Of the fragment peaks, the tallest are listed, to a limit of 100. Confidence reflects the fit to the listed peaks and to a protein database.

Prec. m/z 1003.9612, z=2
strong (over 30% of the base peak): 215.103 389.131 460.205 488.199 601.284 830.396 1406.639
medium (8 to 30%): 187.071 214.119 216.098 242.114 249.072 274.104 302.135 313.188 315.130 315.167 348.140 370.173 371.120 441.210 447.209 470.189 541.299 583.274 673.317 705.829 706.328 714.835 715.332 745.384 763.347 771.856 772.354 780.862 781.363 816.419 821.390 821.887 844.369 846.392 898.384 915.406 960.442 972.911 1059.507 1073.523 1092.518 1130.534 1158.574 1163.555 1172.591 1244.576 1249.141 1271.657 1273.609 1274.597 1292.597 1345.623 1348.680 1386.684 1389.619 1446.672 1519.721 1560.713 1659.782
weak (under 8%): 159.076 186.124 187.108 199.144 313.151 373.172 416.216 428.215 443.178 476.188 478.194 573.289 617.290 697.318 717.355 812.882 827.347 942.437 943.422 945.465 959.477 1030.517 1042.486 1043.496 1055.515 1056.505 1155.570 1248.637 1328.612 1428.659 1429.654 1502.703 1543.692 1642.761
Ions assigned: 249.072 is y_2, 348.140 is y_3, 447.209 is y_4, 763.347 is y_7, 1092.518 is y_10, 1163.555 is y_11, 1292.597 is y_12, 1406.639 is y_13, 1519.721 is y_14, 187.071 is b_2, 274.104 is b_3, 389.131 is b_4, 488.199 is b_5, 601.284 is b_6, 715.332 is b_7, 844.369 is b_8, 915.406 is b_9, 1043.496 is b_10, 1130.534 is b_11, 1244.576 is b_12, 1345.623 is b_13, 673.317 is b_13^2, 1446.672 is b_14, 1560.713 is b_15, 780.862 is b_15^2, 1659.782 is b_16, 830.396 is b_16^2, 1274.597 is y_12-H2O, 1389.619 is y_13-NH3, 1502.703 is y_14-NH3, 371.120 is b_4-H2O, 470.189 is b_5-H2O, 583.274 is b_6-H2O, 697.318 is b_7-H2O, 827.347 is b_8-NH3, 898.384 is b_9-NH3, 1428.659 is b_14-H2O, 1429.654 is b_14-NH3, 714.835 is b_14-H2O^2, 1543.692 is b_15-NH3, 771.856 is b_15-H2O^2, 772.354 is b_15-NH3^2, 1642.761 is b_16-NH3, 821.390 is b_16-H2O^2, 821.887 is b_16-NH3^2, 159.076 is a_2, 460.205 is a_5, 573.289 is a_6, 186.124 is int(NV-CO), 187.108 is int(DV-CO), 199.144 is int(VV), 214.119 is int(NV), 215.103 is int(DV), 216.098 is int(NT), 302.135 is int(SDV), 313.188 is int(NVV), 315.130 is int(NEA), 315.167 is int(TNV), 373.172 is int(ASDV), 416.216 is int(EAKS), 428.215 is int(INEA), 781.363 is b_15^2 13C
Peptide: DASDVINEAKSNTTNVVDD
How sure: 99%
Molecular formula: C80H131N23O37 | Precursor mass error: +0.1 ppm | Matched intensity: 75% | Cleavages seen: 16 of 18 | Precursor neutral mass: 2005.908 Da

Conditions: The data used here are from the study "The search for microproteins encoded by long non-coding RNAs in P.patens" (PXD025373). This sample is of Physcomitrium patens origin. Conditions of this sample: material: gametophore; extract: endogenous peptides. Enzyme field: none; sample not digested. The fragmentation method was HCD, and the measurements were made on Q Exactive HF.